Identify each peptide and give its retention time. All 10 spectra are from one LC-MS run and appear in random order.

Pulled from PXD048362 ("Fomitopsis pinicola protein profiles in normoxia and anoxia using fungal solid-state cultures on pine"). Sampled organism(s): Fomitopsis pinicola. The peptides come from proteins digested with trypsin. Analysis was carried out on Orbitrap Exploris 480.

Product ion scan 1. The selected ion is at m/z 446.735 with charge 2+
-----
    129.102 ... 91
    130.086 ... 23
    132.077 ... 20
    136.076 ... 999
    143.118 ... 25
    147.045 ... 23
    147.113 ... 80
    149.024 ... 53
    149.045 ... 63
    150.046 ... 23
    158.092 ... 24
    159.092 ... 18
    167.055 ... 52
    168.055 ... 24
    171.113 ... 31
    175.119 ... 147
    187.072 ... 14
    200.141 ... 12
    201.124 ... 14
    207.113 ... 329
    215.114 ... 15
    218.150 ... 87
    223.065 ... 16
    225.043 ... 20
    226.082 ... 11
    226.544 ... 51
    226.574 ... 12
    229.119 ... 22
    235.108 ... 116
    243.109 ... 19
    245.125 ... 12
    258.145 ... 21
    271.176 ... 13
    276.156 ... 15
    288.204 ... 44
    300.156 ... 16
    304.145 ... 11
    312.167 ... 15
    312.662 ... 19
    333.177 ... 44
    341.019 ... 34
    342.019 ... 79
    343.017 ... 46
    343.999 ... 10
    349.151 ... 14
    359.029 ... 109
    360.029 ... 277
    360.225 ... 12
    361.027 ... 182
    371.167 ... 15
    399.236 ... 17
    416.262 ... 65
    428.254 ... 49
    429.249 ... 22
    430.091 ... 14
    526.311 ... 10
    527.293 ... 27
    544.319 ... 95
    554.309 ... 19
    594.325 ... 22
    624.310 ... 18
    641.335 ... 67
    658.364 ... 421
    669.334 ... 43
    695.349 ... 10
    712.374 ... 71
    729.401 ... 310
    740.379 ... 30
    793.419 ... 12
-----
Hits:
* YANQQLR (prob. 99%)
Marked peaks:
| m/z | ion |
|---|---|
| 136.076 | imm(Y) |
| 158.092 | y1-NH3 |
| 175.119 | y1 |
| 207.113 | a2 |
| 215.114 | NQ-CO internal |
| 235.108 | b2 |
| 243.109 | NQ internal |
| 271.176 | y2-NH3 |
| 288.204 | y2 |
| 349.151 | b3 |
| 371.167 | NQQ internal |
| 399.236 | y3-NH3 |
| 416.262 | y3 |
| 526.311 | y4-H2O |
| 527.293 | y4-NH3 |
| 544.319 | y4 |
| 641.335 | y5-NH3 |
| 658.364 | y5 |
| 712.374 | y6-NH3 |
| 729.401 | y6 |
RT: 13.2 min

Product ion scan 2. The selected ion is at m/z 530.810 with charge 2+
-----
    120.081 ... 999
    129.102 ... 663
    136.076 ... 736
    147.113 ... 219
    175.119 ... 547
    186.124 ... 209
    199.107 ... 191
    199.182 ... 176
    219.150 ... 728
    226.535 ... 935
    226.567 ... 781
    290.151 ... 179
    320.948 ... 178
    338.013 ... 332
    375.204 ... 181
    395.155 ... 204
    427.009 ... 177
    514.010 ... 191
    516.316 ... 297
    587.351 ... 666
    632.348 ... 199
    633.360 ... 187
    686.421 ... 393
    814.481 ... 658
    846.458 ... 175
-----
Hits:
* FVQVAEVLR (prob. 99%)
Marked peaks:
| m/z | ion |
|---|---|
| 120.081 | imm(F) |
| 175.119 | y1 |
| 219.150 | a2 |
| 375.204 | b3 |
| 516.316 | y4 |
| 587.351 | y5 |
| 686.421 | y6 |
| 814.481 | y7 |
RT: 57.5 min

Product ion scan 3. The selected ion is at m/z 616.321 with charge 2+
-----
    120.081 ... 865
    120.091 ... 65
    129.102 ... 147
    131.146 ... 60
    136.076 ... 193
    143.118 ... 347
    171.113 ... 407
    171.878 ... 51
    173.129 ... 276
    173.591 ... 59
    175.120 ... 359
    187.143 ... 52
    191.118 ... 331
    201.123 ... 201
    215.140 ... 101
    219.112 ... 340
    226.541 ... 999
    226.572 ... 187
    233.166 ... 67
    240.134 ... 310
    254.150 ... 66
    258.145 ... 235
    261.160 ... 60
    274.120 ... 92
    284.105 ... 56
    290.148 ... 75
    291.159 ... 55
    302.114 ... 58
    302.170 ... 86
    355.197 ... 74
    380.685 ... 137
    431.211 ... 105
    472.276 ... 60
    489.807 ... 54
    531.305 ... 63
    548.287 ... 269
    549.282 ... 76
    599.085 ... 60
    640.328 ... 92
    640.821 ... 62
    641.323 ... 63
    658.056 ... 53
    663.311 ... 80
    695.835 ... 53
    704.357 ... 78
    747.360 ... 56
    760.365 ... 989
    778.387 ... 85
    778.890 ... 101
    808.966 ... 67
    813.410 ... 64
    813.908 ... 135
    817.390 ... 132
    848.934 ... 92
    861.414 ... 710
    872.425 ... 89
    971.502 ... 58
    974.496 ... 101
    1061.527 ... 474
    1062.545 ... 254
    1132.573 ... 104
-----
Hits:
* VASITPDMLER (prob. 99%)
Marked peaks:
| m/z | ion |
|---|---|
| 143.118 | a2 |
| 171.113 | b2 |
| 173.129 | SI-CO internal |
| 175.120 | y1 |
| 187.143 | IT-CO internal |
| 201.123 | SI internal |
| 215.140 | IT internal |
| 240.134 | b3-H2O |
| 258.145 | b3 |
| 302.170 | SIT internal |
| 380.685 | y6²⁺ |
| 431.211 | y7²⁺ |
| 472.276 | b5 |
| 548.287 | y4 |
| 663.311 | y5 |
| 760.365 | y6 |
| 861.414 | y7 |
| 974.496 | y8 |
| 1061.527 | y9 |
| 1132.573 | y10 |
RT: 55.7 min

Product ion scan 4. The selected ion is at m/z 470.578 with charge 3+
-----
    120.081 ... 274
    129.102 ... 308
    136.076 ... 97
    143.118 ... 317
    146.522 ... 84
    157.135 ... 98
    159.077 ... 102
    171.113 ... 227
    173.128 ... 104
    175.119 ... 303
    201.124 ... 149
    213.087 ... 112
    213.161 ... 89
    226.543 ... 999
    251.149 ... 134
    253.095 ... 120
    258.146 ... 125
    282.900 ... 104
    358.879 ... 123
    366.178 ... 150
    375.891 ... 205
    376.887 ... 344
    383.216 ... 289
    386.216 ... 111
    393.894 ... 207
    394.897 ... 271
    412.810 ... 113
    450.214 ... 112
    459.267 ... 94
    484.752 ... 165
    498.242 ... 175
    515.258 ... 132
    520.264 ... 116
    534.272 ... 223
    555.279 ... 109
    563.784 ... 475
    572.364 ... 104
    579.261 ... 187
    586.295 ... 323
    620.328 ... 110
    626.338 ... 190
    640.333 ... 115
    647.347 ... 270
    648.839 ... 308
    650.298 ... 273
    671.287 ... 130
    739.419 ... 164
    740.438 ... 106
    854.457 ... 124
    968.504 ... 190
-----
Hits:
* IHDPALLAEQM(+15.99)R (prob. 99%)
Marked peaks:
| m/z | ion |
|---|---|
| 175.119 | y1 |
| 251.149 | b2 |
| 366.178 | b3 |
| 386.216 | y3-CH4SO |
| 450.214 | y3 |
| 515.258 | y4-CH4SO |
| 534.272 | b5 |
| 579.261 | y4 |
| 586.295 | y5-CH4SO |
| 647.347 | b6 |
| 650.298 | y5 |
RT: 30.2 min

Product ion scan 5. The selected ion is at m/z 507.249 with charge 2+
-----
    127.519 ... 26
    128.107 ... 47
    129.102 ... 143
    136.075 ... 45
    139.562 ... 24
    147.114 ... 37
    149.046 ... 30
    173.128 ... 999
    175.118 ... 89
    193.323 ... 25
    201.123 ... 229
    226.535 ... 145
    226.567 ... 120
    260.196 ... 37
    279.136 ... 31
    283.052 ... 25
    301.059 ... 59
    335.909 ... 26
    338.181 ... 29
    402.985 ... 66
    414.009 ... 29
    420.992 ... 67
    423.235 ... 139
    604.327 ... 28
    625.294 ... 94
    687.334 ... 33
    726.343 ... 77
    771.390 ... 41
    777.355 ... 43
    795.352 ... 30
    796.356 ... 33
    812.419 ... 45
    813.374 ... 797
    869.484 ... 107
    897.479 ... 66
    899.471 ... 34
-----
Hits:
* TVSTSDFTR (prob. 99%)
Marked peaks:
| m/z | ion |
|---|---|
| 173.128 | a2 |
| 175.118 | y1 |
| 201.123 | b2 |
| 423.235 | y3 |
| 625.294 | y5 |
| 726.343 | y6 |
| 813.374 | y7 |
RT: 25.4 min

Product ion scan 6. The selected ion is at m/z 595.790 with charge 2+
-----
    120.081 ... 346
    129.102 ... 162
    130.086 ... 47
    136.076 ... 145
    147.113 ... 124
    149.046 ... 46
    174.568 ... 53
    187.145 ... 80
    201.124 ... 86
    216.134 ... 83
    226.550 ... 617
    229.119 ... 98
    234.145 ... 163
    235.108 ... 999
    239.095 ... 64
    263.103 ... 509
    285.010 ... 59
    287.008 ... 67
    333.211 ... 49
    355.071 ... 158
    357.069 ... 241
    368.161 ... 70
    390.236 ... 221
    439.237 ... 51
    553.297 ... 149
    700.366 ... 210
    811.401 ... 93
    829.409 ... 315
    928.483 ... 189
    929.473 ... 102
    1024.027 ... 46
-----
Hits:
* DFVEFYGVSK (prob. 99%)
Marked peaks:
| m/z | ion |
|---|---|
| 120.081 | imm(F) |
| 129.102 | y1-H2O |
| 130.086 | y1-NH3 |
| 136.076 | imm(Y) |
| 147.113 | y1 |
| 201.124 | VE-CO internal |
| 216.134 | y2-H2O |
| 229.119 | VE internal |
| 234.145 | y2 |
| 235.108 | a2 |
| 263.103 | b2 |
| 333.211 | y3 |
| 368.161 | FYG internal |
| 390.236 | y4 |
| 553.297 | y5 |
| 700.366 | y6 |
| 811.401 | y7-H2O |
| 829.409 | y7 |
| 928.483 | y8 |
RT: 71.4 min

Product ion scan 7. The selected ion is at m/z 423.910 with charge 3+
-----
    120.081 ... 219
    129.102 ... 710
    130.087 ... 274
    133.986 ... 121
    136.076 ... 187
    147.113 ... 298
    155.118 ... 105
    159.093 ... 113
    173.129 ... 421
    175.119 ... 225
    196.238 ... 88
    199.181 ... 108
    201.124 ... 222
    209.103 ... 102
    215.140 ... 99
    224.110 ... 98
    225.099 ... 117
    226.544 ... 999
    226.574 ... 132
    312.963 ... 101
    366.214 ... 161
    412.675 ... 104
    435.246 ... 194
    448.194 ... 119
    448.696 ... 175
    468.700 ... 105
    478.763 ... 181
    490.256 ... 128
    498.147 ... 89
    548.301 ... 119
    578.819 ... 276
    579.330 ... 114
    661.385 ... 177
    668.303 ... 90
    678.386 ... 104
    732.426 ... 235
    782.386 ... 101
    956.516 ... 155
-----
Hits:
* LSLSHALSQSVK (prob. 99%)
Marked peaks:
| m/z | ion |
|---|---|
| 129.102 | y1-H2O |
| 130.087 | y1-NH3 |
| 147.113 | y1 |
| 173.129 | a2 |
| 201.124 | b2 |
| 435.246 | y8²⁺ |
| 478.763 | y9²⁺ |
| 548.301 | y5 |
| 578.819 | y11²⁺ |
| 661.385 | y6 |
| 732.426 | y7 |
| 956.516 | y9 |
RT: 34.9 min

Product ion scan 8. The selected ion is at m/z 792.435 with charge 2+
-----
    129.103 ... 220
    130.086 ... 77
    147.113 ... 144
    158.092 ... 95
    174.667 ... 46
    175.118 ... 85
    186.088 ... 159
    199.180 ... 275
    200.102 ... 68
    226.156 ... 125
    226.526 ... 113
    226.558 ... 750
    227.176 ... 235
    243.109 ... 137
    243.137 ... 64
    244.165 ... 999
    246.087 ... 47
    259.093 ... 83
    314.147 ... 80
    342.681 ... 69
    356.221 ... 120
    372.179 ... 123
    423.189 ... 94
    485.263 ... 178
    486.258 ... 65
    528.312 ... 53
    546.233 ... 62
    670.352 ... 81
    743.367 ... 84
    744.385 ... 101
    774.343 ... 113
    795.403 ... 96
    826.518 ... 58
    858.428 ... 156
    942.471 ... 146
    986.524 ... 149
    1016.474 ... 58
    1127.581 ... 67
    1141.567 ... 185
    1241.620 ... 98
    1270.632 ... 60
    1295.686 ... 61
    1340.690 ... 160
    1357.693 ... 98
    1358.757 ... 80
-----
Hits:
* LLEELKNDTANVPK (prob. 99%)
Marked peaks:
| m/z | ion |
|---|---|
| 129.103 | y1-H2O |
| 130.086 | y1-NH3 |
| 147.113 | y1 |
| 158.092 | AN-CO internal |
| 186.088 | AN internal |
| 199.180 | a2 |
| 226.156 | y2-H2O |
| 227.176 | b2 |
| 244.165 | y2 |
| 259.093 | EE internal |
| 356.221 | b3 |
| 485.263 | b4 |
| 528.312 | y5 |
| 670.352 | y12-H2O²⁺ |
| 744.385 | y7 |
| 858.428 | y8 |
| 986.524 | y9 |
| 1127.581 | b10 |
| 1241.620 | b11 |
| 1340.690 | b12 |
| 1357.693 | y12 |
RT: 45.3 min

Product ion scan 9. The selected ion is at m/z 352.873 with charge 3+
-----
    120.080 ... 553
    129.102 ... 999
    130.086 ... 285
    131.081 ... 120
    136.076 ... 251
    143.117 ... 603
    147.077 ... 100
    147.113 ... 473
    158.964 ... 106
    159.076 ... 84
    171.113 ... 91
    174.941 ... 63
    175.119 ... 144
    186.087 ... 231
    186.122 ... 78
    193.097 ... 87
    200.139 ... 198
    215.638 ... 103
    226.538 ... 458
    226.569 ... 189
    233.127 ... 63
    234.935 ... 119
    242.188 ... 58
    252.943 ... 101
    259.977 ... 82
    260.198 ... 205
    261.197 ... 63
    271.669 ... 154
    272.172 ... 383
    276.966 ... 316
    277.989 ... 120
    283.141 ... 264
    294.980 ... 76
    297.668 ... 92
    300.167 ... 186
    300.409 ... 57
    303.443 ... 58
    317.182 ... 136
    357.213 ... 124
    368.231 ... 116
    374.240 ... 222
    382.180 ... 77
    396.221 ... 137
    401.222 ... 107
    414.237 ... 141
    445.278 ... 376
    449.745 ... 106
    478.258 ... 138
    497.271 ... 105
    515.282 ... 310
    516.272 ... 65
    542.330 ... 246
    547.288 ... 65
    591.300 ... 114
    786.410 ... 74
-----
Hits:
* GLKDTPANIK (prob. 99%)
Marked peaks:
| m/z | ion |
|---|---|
| 129.102 | y1-H2O |
| 130.086 | y1-NH3 |
| 143.117 | a2 |
| 147.113 | y1 |
| 171.113 | b2 |
| 242.188 | y2-H2O |
| 260.198 | y2 |
| 271.669 | y5²⁺ |
| 283.141 | PAN internal |
| 297.668 | b6-H2O²⁺ |
| 357.213 | y3-NH3 |
| 374.240 | y3 |
| 396.221 | b4-H2O |
| 414.237 | b4 |
| 445.278 | y4 |
| 497.271 | b5-H2O |
| 515.282 | b5 |
| 542.330 | y5 |
RT: 17.2 min

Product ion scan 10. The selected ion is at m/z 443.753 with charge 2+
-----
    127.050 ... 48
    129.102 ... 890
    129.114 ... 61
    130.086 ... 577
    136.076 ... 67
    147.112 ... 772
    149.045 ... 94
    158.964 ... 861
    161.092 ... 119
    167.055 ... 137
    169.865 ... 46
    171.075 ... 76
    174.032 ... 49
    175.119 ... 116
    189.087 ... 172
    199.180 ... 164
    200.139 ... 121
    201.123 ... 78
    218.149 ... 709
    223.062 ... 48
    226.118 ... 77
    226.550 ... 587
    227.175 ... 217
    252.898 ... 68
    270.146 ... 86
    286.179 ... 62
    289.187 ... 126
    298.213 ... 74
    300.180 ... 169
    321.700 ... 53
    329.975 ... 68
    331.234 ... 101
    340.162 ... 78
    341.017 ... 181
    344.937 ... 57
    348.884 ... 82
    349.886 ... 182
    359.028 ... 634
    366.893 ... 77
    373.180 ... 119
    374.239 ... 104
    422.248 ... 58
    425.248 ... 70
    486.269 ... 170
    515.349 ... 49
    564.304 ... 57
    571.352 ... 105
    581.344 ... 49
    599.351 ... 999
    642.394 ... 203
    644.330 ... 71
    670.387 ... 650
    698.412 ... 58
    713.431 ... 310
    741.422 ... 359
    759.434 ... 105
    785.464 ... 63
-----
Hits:
* TSVPQGGIK (prob. 98%)
Marked peaks:
| m/z | ion |
|---|---|
| 129.102 | y1-H2O |
| 130.086 | y1-NH3 |
| 147.112 | y1 |
| 161.092 | a2 |
| 171.075 | b2-H2O |
| 189.087 | b2 |
| 270.146 | b3-H2O |
| 300.180 | y6²⁺ |
| 340.162 | PQGG internal |
| 374.239 | y4 |
| 599.351 | y6 |
| 698.412 | y7 |
| 785.464 | y8 |
RT: 17.2 min